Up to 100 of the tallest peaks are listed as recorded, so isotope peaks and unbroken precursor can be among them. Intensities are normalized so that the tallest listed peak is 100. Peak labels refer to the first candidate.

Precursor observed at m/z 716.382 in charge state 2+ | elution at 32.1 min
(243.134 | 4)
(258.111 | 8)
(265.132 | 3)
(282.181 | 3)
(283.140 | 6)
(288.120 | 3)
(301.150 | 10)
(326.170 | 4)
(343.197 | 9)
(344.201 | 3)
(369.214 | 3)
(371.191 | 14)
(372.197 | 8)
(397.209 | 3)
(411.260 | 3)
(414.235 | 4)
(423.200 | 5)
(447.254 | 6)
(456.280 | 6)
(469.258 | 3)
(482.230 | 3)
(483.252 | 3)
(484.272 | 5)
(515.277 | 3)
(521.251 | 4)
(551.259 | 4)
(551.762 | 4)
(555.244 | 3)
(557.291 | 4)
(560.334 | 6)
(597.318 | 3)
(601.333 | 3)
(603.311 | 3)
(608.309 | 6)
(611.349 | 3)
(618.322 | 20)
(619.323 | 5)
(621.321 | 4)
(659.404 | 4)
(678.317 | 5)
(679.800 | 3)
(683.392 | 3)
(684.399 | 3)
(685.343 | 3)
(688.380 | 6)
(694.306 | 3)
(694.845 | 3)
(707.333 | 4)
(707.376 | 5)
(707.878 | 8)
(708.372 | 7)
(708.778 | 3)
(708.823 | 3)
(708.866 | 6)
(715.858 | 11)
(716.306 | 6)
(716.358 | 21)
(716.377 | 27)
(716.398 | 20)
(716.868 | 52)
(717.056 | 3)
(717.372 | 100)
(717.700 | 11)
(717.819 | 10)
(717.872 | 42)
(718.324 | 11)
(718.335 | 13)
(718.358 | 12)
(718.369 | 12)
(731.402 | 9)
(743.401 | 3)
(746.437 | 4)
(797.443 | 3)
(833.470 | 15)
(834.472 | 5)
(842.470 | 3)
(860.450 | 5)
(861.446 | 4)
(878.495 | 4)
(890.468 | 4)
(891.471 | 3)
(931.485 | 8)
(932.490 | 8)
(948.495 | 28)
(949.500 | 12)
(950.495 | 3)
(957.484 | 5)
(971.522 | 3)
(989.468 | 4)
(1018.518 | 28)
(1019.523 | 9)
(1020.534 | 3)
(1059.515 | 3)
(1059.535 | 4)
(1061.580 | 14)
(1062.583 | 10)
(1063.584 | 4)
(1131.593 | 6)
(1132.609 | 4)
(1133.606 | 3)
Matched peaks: y(4) 447.254, y(5) 560.334, y(6) 659.404, y(7) 746.437, y(8) 833.470, y(9) 948.495, y(10) 1061.580, b(4) 371.191, b(5) 484.272, y(3)-NH3 343.197, a(5) 456.280, parent-H2O++ 707.376, parent-NH3++ 707.878, SVN-H2O internal 283.140, SVN internal 301.150, LSVN internal 414.235, y(3)-NH3 isotope 344.201, b(4) isotope 372.197, y(8) isotope 834.472, y(9) isotope 949.500, y(9) 2nd isotope 950.495, y(10) isotope 1062.583, y(10) 2nd isotope 1063.584
Top candidate: AGEIIDSSVLSVNK
Confidence in the match: 90%
Molecular formula: C61H106N16O23 | Calculated monoisotopic mass: 1430.7617 Da | Share of listed intensity explained: 23% | Cleavages seen: 7 of 13 | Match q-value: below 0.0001

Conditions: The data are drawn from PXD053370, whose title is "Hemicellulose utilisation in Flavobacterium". The sample derives from Flavobacterium sp. F52. Experimental condition: material: whole cells; medium: minimal A medium with glucose. Digestion: trypsin. The mass spectrometer used for acquisition was Orbitrap Fusion.